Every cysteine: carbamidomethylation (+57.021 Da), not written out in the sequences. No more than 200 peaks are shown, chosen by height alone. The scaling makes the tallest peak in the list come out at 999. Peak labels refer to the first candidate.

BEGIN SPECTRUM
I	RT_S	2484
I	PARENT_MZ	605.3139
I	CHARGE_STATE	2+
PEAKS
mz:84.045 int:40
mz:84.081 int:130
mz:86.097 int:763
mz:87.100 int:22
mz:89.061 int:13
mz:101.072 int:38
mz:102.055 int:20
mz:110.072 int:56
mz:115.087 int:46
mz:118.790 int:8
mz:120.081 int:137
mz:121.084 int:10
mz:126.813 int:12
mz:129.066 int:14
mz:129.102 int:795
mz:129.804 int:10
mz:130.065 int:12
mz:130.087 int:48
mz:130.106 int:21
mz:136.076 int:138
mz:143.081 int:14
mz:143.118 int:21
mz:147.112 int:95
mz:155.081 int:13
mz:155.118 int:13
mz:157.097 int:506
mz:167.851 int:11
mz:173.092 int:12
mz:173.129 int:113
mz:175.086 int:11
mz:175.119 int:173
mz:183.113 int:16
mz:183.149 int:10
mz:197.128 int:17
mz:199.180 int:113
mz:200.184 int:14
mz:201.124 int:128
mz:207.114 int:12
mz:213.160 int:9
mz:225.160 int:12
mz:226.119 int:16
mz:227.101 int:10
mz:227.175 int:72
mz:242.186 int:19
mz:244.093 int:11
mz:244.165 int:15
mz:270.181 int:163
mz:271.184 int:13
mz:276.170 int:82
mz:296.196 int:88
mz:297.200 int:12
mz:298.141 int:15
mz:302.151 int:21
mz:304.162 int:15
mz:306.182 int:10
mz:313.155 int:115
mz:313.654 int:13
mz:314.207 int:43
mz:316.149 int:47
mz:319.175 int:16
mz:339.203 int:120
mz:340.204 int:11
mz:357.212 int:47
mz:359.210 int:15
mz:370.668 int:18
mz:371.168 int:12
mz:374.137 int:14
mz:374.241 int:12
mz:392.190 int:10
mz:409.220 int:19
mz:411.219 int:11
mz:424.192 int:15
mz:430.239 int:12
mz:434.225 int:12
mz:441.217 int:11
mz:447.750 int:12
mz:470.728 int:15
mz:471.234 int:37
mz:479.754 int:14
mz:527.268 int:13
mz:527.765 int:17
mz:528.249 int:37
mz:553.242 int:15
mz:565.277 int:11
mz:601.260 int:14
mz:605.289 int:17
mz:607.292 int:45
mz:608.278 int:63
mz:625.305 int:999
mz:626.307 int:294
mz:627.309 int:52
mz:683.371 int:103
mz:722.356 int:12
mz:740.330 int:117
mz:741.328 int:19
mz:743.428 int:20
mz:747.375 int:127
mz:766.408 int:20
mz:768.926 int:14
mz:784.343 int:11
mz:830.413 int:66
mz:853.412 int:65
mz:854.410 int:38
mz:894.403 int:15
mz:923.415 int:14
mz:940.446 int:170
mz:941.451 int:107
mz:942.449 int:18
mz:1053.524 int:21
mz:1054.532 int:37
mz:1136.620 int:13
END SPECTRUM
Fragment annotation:
175.119,y1 +R
304.162,y2 +E
441.217,y3 +H
528.249,y4 +S
625.305,y5 +P
313.155,y5++
740.330,y6 +D
370.668,y6++
853.412,y7 +L
940.446,y8 +S
470.728,y8++
1053.524,y9 +L
527.268,y9++
157.097,b1 +[Carbamyl]-L
270.181,b2 +L
357.212,b3 +S
424.192,y3-NH3
607.292,y5-H2O
608.278,y5-NH3
923.415,y8-NH3
339.203,b3-H2O
129.102,a1
242.186,a2
173.129,int. LS-CO
183.113,int. LS-H2O
201.124,int. LS
296.196,int. LSL-H2O
298.141,int. SLD-H2O
314.207,int. LSL
316.149,int. SLD
84.045,immonium E-H2O
86.097,immonium L/I
102.055,immonium E
110.072,immonium H
87.100,immonium L/I iso1
271.184,b2 iso1
297.200,int. LSL-H2O iso1
313.654,y5++ iso1
340.204,b3-H2O iso1
371.168,y6++ iso1
527.765,y9++ iso1
626.307,y5 iso1
627.309,y5 iso2
741.328,y6 iso1
854.410,y7 iso1
941.451,y8 iso1
942.449,y8 iso2
Sequence: [Carbamyl]-LLSLDPSHER
Assignment confidence: 0.99
Calculated mass: 1208.6150 Da
Protein: Prolyl 4-hydroxylase subunit alpha-2 (P4HA2, O15460)
Residues: 233-242
Organism: Homo sapiens
Residues the ladder does not order: none

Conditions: Sampled organism(s): Homo sapiens. Recorded for this sample: material: lung tissue; clinical group: lung squamous cell carcinoma tumor; method: label-free LC-MS/MS, Q Exactive, basic reversed-phase fractionation; fraction: bRPLC fraction 02. The peptides come from proteins digested with trypsin. Fragmented by HCD.